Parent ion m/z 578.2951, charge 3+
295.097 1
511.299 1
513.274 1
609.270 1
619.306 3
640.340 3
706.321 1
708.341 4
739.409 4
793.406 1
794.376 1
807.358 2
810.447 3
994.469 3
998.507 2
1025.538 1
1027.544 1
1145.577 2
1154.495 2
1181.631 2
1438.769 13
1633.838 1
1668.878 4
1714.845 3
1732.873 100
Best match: FM[Oxidation]GK[Lactyl]GVSQAVEHINK, medium, 80% or anything else, very low, 20%
Observed mass: 1731.863 Da
Fragment annotation: 1732.873 is prec, 1438.769 is y13, 739.409 is y6, 708.341 is b6, 640.340 is y5, 994.469 is b9, 810.447 is y7, 1181.631 is y11, 1025.538 is y9, 513.274 is y9^2+, 793.406 is y14^2+, 609.270 is b5, 511.299 is y4

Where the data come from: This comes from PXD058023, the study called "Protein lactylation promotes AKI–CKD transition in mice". The material is from Mus musculus. Sample details: material: kidney. The digestion used trypsin. Mass spectrometer used: timsTOF Pro. Multiply charged fragments may be listed at their singly charged m/z, since the data were charge-deconvoluted.